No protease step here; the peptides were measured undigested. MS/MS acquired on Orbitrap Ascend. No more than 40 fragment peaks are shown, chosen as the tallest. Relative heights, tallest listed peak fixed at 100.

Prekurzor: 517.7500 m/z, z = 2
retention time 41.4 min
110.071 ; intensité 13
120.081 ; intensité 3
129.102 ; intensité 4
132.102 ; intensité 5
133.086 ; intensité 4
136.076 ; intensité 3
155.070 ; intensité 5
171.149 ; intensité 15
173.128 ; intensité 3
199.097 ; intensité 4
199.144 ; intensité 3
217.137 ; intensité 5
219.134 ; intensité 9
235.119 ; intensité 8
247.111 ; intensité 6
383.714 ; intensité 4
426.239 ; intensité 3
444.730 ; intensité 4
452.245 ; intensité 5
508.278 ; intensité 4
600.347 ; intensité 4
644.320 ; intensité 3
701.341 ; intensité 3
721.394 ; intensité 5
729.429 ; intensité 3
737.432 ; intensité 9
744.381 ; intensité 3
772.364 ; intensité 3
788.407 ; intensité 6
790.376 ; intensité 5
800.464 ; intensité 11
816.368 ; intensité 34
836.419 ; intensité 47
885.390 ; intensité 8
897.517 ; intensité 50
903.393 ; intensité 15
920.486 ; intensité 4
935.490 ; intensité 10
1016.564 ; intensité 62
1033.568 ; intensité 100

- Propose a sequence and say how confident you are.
  MLRENGDSL (very strong, 99%)

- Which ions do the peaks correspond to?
    816.37 b7
  903.39 b8
  219.13 y2
  885.39 b8-18
  132.10 y1
  790.38 y7
  217.14 a2
  701.34 b6
  772.36 y7-18
  644.32 b5

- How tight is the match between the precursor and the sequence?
  The calculated m/z equals 517.7504; accordingly, the error equals -0.8 ppm.

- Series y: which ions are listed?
  y1, y2 and y7.